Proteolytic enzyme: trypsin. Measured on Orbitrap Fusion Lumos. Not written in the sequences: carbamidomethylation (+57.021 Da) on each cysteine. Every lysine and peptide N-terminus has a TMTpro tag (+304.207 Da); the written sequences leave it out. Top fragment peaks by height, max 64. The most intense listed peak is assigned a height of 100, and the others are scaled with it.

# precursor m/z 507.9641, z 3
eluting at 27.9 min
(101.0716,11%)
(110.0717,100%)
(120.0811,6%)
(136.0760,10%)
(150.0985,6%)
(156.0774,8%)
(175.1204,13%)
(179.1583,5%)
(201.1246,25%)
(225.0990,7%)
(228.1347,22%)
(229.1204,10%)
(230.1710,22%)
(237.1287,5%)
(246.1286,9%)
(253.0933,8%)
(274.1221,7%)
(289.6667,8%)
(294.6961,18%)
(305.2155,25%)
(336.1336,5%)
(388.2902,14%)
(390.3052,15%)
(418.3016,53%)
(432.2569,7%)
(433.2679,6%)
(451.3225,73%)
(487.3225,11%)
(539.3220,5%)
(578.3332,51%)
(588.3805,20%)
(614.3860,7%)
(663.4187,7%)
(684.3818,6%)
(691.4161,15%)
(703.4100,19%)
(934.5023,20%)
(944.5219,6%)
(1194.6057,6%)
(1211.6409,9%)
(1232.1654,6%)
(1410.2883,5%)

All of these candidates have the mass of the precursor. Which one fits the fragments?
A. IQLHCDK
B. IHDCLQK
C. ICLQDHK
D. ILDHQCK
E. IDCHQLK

C, that is, ICLQDHK.

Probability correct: 99%
Fragment ions:
| m/z | ion |
|---|---|
| 101.0716 | Imm-Q |
| 110.0717 | Imm-H |
| 225.0990 | DH-CO internal |
| 246.1286 | CL-CO internal |
| 253.0933 | DH internal |
| 274.1221 | CL internal |
| 294.6961 | y2++ |
| 305.2155 | cleaved tag |
| 390.3052 | a1 |
| 418.3016 | b1 |
| 451.3225 | y1 |
| 578.3332 | b2 |
| 588.3805 | y2 |
| 663.4187 | a3 |
| 691.4161 | b3 |
| 703.4100 | y3 |
| 934.5023 | b5 |